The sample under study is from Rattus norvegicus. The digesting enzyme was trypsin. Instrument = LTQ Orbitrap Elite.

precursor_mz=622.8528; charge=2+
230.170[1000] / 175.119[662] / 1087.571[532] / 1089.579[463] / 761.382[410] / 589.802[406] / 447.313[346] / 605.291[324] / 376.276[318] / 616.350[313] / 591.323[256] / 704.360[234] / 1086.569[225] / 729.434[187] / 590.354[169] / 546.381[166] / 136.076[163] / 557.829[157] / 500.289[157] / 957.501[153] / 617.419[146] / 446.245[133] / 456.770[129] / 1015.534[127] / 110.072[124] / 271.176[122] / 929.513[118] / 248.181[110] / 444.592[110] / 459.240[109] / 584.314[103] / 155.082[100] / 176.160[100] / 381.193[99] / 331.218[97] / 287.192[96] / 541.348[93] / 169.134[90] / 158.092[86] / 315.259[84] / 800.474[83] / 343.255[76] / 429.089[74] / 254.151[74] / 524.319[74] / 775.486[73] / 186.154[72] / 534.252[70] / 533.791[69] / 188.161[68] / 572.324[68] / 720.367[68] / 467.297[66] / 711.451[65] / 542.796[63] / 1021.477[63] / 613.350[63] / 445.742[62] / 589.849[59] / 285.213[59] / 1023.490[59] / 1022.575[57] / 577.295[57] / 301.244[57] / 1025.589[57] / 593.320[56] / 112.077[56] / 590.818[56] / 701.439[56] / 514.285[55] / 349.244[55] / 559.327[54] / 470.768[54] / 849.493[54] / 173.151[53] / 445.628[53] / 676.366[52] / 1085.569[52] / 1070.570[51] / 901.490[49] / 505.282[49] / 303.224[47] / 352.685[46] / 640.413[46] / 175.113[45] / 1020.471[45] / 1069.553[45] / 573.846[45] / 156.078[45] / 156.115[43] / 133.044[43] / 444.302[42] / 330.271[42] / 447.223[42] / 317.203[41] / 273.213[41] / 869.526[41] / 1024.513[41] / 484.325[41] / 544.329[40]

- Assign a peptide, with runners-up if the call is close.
  - (+229.16)-GC(+57.02)SAVGPVLR, probability 99%

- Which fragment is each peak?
  175.119  y1 +R
484.325  y4 +PVL
541.348  y5 +G
271.176  y5 2+
640.413  y6 +V
711.451  y7 +A
287.192  b1 +(+229.16)-G
447.223  b2 +C(+57.02)
534.252  b3 +S
605.291  b4 +A
704.360  b5 +V
761.382  b6 +G
957.501  b8 +PV
158.092  y1-NH3
467.297  y4-NH3
524.319  y5-NH3
577.295  a4
676.366  a5
929.513  a8
254.151  internal VGP
133.044  immonium C(cam)
230.170  whole tag

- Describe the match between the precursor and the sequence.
  The calculated value is m/z 622.8528, and the resulting error is +0.1 ppm.

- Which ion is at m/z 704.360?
  The peak at m/z 704.360 is b5: the first 5 residues (GCSAV), charge 1+.